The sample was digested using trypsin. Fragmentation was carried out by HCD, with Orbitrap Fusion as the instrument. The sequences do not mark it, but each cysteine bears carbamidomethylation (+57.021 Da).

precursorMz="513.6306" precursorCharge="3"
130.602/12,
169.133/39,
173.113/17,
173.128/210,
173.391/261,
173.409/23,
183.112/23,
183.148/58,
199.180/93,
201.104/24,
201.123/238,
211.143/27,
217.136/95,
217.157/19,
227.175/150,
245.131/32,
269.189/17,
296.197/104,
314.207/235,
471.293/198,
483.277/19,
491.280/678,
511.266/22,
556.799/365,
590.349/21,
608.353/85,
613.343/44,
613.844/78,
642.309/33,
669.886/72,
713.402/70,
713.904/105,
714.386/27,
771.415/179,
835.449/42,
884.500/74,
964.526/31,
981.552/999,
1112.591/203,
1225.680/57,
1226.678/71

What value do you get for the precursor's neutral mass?
Using (m/z − 1.00728) × 3, the mass is 1537.870 Da.

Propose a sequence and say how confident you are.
{"ISIIMPIYHPNLK": "99%"}

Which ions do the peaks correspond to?
130.60 [y2^2+], 471.29 [y4], 608.35 [y5], 771.42 [y6], 884.50 [y7], 981.55 [y8], 491.28 [y8^2+], 1112.59 [y9], 556.80 [y9^2+], 1225.68 [y10], 613.34 [y10^2+], 669.89 [y11^2+], 713.40 [y12^2+], 201.12 [b2], 314.21 [b3], 964.53 [y8-17], 183.11 [b2-18], 296.20 [b3-18], 173.13 [a2], 183.15 [int. PI-28], 199.18 [int. II-28], 211.14 [int. PI], 217.14 [int. IM-28], 227.18 [int. II], 245.13 [int. IM], 511.27 [int. PIYH], 713.90 [y12^2+ isotope], 1226.68 [y10 isotope]

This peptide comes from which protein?
Putative glycosyltransferase EpsE (epsE2, A0A0D8FY87), residues 195 to 207.

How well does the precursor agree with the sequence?
A theoretical m/z of 513.6303 puts the error at +0.6 ppm.